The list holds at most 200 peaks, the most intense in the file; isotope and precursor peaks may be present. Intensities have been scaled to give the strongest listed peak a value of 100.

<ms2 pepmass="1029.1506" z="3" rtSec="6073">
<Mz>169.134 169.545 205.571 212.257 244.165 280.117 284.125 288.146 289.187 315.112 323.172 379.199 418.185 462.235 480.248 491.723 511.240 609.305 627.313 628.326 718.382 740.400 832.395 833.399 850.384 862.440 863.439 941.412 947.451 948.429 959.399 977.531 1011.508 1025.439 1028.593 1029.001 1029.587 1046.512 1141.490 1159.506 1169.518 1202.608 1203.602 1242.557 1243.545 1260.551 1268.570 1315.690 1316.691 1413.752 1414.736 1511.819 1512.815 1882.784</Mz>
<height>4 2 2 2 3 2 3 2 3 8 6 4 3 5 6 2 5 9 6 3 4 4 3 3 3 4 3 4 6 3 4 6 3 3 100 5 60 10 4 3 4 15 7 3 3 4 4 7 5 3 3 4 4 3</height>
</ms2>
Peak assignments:
m/z 1202.608: y11
m/z 1046.512: y9
m/z 315.112: internal PGC[+57.0215]
m/z 1203.602: y11 M+1
m/z 1315.690: y12
m/z 947.451: y8
m/z 511.240: internal PGC[+57.0215]PV
m/z 1316.691: y12 M+1
m/z 1511.819: y14
m/z 1260.551: b12
m/z 718.382: y6
m/z 1141.490: b11-18
m/z 959.399: b9
m/z 1512.815: y14 M+1
m/z 1242.557: b12-18
m/z 1159.506: b11
m/z 833.399: y7
m/z 284.125: b3-18
m/z 1414.736: y13
m/z 1243.545: b12-17
m/z 1011.508: y19-18^2
Candidate: EATPGEMENSITPGC[+57.0215]PVIGVVNDNSEQLK - 0.90
Calculated monoisotopic mass: 3084.4380 Da; Error: -2.6 ppm; Intensity explained: 28%; Bonds covered: 11 of 28; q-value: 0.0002; Protein match: Isoform 3 of Microtubule-associated protein 4 (MAP4, P27816-3); Organism: Homo sapiens; Neutral mass: 3084.430 Da

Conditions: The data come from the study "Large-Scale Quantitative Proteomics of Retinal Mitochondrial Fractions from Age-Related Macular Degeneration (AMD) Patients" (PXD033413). Sample species: Homo sapiens. Enzyme used for proteolysis: trypsin. Acquisition instrument: Orbitrap Fusion Lumos.